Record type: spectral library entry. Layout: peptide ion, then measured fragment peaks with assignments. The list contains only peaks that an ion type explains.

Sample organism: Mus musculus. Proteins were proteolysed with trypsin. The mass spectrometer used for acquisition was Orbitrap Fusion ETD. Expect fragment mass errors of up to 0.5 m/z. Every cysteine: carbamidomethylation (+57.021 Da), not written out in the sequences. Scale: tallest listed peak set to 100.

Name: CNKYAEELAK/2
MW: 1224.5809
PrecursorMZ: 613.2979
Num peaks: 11
566.2 13 b4
589.2 16 y5
604.5 100 p-H2O++
660.2 14 y6
661.2 7 y6 isotope
766.2 5 b6
823.4 41 y7
824.4 10 y7 isotope
895.5 6 b7
951.4 14 y8
1079.4 6 b9
Match probability: 99%

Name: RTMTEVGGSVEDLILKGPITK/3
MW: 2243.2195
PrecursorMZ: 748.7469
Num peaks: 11
515.3 72 y5
619.3 32 b5
643.5 70 y6
644.4 29 y6 isotope
696.6 95 y20+++
718.5 100 b6
719.5 58 b6 isotope
756.5 39 y7
919.5 35 b9
982.6 23 y9
1262.6 34 b12
Match probability: 99%

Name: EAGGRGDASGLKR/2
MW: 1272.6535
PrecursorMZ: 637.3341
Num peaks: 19
258.1 3 b3
454.2 3 b5-NH3
473.2 3 y4
563.8 14 y12-H2O++
572.9 27 y12++
613.4 3 y6-H2O
625.3 16 b7-H2O
628.5 100 p-H2O++
631.3 31 y6
632.1 4 y6 isotope
643.3 26 b7
644.2 3 b7 isotope
785.4 5 y8-H2O
803.3 6 y8
858.4 3 b10
971.4 5 b11
1081.4 8 b12-H2O
1099.5 45 b12
1100.5 14 b12 isotope
Match probability: 99%